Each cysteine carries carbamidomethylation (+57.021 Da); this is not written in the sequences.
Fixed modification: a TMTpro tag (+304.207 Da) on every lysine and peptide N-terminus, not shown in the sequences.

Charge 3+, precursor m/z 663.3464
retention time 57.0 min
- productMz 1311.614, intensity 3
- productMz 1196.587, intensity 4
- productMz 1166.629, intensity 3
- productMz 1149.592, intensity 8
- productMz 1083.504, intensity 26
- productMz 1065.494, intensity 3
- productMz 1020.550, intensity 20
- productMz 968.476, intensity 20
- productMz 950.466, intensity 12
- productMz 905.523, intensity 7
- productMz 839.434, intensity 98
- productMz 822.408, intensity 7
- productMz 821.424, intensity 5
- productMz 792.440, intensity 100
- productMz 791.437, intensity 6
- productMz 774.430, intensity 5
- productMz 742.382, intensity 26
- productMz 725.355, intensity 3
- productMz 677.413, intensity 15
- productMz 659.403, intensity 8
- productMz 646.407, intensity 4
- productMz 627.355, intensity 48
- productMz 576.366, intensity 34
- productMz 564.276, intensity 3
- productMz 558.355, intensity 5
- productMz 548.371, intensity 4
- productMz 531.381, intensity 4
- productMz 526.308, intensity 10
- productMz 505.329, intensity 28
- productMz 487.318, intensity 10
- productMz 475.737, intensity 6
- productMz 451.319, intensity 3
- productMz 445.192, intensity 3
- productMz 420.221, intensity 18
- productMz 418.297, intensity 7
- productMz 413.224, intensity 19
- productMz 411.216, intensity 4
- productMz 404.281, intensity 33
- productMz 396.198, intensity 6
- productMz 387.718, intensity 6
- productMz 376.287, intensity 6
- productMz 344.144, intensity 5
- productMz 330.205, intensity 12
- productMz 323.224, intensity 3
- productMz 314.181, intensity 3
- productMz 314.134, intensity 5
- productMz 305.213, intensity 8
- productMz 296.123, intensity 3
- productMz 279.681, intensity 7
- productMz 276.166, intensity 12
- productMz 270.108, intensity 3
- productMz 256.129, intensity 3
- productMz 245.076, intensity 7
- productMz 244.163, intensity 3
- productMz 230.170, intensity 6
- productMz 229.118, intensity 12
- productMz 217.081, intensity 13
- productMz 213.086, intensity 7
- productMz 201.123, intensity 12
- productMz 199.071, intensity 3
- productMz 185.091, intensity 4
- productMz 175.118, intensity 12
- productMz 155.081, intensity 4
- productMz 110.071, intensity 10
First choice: VTATDLDEPDTLHTR (99%)
Modified residues: only the fixed ones; Chemical formula: C78[13C]7H139N21[15N]2O31; Share of listed intensity explained: 90%; Cleavages seen: 14 of 14; Protein match: Desmocollin-1 (DSC1, Q08554); Location: 264-278; Organism: Homo sapiens
Matched peaks:
110.07,H immonium
175.12,y1
185.09,int PD-CO
199.07,int TD-H2O
201.12,int DL-CO
213.09,int PD
217.08,int TD
229.12,int DL
245.08,int DE
276.17,y2
296.12,int PDT-H2O
305.21,cleaved tag
314.13,int PDT
314.18,y5²⁺
344.14,int DLD
376.29,a1
396.20,y3-NH3
404.28,b1
411.22,y7-H2O²⁺
413.22,y3
420.22,y7²⁺
445.19,int TDLD
475.74,y8-H2O²⁺
487.32,b2-H2O
505.33,b2
526.31,y4
548.37,a3
558.36,b3-H2O
564.28,int PDTLH
576.37,b3
627.36,y5
659.40,b4-H2O
677.41,b4
725.36,y6-NH3
742.38,y6
774.43,b5-H2O
792.44,b5
821.42,y7-H2O
822.41,y7-NH3
839.43,y7
905.52,b6
950.47,y8-H2O
968.48,y8
1020.55,b7
1065.49,y9-H2O
1083.50,y9
1149.59,b8
1196.59,y10
1311.61,y11

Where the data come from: The sample was prepared from Homo sapiens. Peptides were generated by digestion with trypsin. Tandem mass spectra were obtained on Orbitrap Exploris 480 by means of HCD fragmentation.